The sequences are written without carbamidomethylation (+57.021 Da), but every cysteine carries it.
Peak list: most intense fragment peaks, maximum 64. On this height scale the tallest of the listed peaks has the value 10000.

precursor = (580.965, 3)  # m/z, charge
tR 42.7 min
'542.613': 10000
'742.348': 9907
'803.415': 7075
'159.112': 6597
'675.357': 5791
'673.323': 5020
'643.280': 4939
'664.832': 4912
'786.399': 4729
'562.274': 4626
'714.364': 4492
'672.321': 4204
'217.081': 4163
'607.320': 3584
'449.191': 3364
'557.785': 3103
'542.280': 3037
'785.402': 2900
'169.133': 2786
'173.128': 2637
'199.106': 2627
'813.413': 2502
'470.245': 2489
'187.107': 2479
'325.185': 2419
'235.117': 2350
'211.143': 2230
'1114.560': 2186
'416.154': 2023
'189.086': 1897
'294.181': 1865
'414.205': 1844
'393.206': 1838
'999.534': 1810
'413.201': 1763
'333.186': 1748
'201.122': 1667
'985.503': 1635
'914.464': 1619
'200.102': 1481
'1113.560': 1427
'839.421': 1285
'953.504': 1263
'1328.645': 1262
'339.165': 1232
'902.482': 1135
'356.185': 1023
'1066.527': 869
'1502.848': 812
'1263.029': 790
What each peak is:
| m/z | ion |
|---|---|
| 742.348 | b6+ |
| 803.415 | y6+ |
| 675.357 | y5+ |
| 643.280 | b5+ |
| 562.274 | y4+ |
| 449.191 | y3+ |
| 325.185 | internal-QVP |
| 416.154 | b3+ |
| 999.534 | y8+ |
| 902.482 | y7+ |
| 1066.527 | b9+ |
ID: DHYVQVPVQLICNR - almost certain, 99%
Chemical formula: C76H121N23O22S; Explained intensity: 29%; From protein: Short-chain dehydrogenase/reductase SDR (ephD, I7G4S9); Taxon: Mycolicibacterium smegmatis; Order taken from the database: D1-Y3, V4-Q5, C12-R14

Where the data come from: The sample was obtained from Mycolicibacterium smegmatis. Sample conditions: material: cells; genotype: ApeB-FLAG; treatment: anhydrotetracycline induction; dose: 10 ng/mL anhydrotetracycline; time: stationary phase (24 h); medium: Middlebrook 7H9 with 0.2% glycerol and 0.05% Tween 80; extract: anti-FLAG immunoprecipitation eluate. Cleaved with trypsin. Note that the data were acquired on Orbitrap Fusion Lumos with HCD fragmentation.